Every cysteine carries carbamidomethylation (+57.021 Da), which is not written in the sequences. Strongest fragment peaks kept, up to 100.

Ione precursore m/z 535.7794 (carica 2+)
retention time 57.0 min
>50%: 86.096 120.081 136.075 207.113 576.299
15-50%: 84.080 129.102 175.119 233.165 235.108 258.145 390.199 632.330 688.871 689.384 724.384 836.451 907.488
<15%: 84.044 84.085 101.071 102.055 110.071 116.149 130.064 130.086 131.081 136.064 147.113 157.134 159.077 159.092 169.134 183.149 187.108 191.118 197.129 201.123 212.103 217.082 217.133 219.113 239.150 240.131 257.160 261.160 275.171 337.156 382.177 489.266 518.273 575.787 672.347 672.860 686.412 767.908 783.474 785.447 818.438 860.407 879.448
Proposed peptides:
#1 YAFLSVDQK (prob. 0.99)
Mods: none
Elemental formula: C50H75N11O15
Theoretical neutral mass: 1069.5444 Da
Share of listed intensity explained: 74%
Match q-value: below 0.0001
Protein match: Uncharacterized protein (TGME49_215710, S8EVP9)
Protein positions: 778-786
Taxon: Toxoplasma gondii
Measured neutral mass: 1069.544 Da
Stretches of unproven order: none
Fragment annotation: 84.044 (immonium Q-NH3) | 84.080 (immonium K-NH3) | 86.096 (immonium L/I) | 101.071 (immonium Q) | 120.081 (immonium F) | 129.102 (y1-H2O) | 130.086 (y1-NH3) | 136.075 (immonium Y) | 147.113 (y1) | 187.108 (internal SV) | 191.118 (internal AF-CO) | 201.123 (internal LS) | 207.113 (a2) | 219.113 (internal AF) | 233.165 (internal FL-CO) | 235.108 (b2) | 257.160 (y2-H2O) | 258.145 (y2-NH3) | 261.160 (internal FL) | 275.171 (y2) | 382.177 (b3) | 390.199 (y3) | 489.266 (y4) | 576.299 (y5) | 689.384 (y6) | 818.438 (y7-H2O) | 836.451 (y7) | 907.488 (y8)

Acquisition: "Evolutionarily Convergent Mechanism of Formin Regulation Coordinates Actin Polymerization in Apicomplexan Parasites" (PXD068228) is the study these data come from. organism=Toxoplasma gondii ME49. Sample conditions: strain: ME49; extract: in-gel tryptic digest. Proteolysis: trypsin. Which instrument? Orbitrap Eclipse.